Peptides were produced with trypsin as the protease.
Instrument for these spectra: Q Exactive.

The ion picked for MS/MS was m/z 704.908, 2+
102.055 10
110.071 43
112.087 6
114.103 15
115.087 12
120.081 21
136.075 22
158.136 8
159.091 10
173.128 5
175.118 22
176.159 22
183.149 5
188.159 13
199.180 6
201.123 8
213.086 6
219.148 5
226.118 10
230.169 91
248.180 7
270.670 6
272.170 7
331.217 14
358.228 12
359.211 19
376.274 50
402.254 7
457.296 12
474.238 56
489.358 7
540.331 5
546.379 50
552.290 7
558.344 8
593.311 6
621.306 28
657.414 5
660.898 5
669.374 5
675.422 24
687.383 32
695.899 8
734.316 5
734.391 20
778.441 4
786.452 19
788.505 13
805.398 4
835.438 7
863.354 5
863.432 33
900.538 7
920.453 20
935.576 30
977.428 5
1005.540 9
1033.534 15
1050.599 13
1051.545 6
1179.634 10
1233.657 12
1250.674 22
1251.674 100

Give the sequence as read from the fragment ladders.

Charge 2+ and m/z 704.908 put the neutral mass of the precursor at 1407.801 Da.

Beginning at water plus a proton (19.018), read the y ions from the C-terminus:
y1 376.274: +357.256 = K(+229.16)
y2 489.358: +113.084 = L/I
y3 546.379: +57.021 = G
y4 675.422: +129.043 = E
y5 788.505: +113.083 = L/I
y6 935.576: +147.071 = F
y7 1050.599: +115.023 = D
From the end of the y ladder to the whole peptide (MH+): 358.21 = E with the terminal +229.16

b ladder, starting at 1.007 for a proton, read from the N-terminus:
b1 359.211: +358.204 = E with the terminal +229.16
b2 474.238: +115.027 = D
b3 621.306: +147.068 = F
b4 734.391: +113.085 = L/I
b5 863.432: +129.041 = E
b6 920.453: +57.021 = G
b7 1033.534: +113.081 = L/I
From the final b ion to the full peptide (MH+, water subtracted): 357.26 = K(+229.16)

So the match is (+229.16)-EDFLEGLK(+229.16), and its mass works out to 1407.802 Da. Caveat: nothing in these steps tells L from I.

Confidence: firm
Identified fragments: whole tag at 230.169; b2 at 474.238; y3 at 546.379; y1 at 376.274; b5 at 863.432; y6 at 935.576; b3 at 621.306; y4 at 675.422; imm. F at 120.081; b4 at 734.391; b6 at 920.453; b1 at 359.211; b7 at 1033.534; a1 at 331.217; y7 at 1050.599; y5 at 788.505; imm. E at 102.055; a7 at 1005.540; precursor-H2O++ at 695.899; y2 at 489.358; a5 at 835.438; a3 at 593.311; y4-H2O at 657.414